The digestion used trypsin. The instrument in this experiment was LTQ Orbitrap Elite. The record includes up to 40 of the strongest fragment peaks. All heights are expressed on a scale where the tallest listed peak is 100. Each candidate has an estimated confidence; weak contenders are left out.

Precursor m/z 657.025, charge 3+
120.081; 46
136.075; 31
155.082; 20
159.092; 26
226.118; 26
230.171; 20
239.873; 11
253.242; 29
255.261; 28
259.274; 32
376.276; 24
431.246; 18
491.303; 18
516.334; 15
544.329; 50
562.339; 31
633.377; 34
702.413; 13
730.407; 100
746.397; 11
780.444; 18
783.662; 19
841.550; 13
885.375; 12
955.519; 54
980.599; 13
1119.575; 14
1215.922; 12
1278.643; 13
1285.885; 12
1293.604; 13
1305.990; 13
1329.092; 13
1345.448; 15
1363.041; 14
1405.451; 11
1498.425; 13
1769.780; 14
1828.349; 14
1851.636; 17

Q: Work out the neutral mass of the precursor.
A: First m/z − 1.00728, then × 3: 1968.053 Da.

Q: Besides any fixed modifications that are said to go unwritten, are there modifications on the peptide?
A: Yes, specifically a TMT 6/10/11-plex tag on the N-terminus and a TMT 6/10/11-plex tag on K14.

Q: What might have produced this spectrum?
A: (+229.16)-SNLWPGAYAFAADK(+229.16) [high]

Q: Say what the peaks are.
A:
b4	730.407
b7	955.519
b3	544.329
imm. F	120.081
y4	633.377
imm. Y	136.075
y3	562.339
imm. W	159.092
PGA internal	226.118
y1	376.276
PG internal	155.082
cleaved tag	230.171
y2	491.303
b2	431.246
y5	780.444
a3	516.334
a4	702.413

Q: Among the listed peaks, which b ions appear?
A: b2, b3, b4 and b7.

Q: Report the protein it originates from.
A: Radial spoke head protein 4A (MGAL_10B056313, A0A8B6FT60), residues 441 to 454.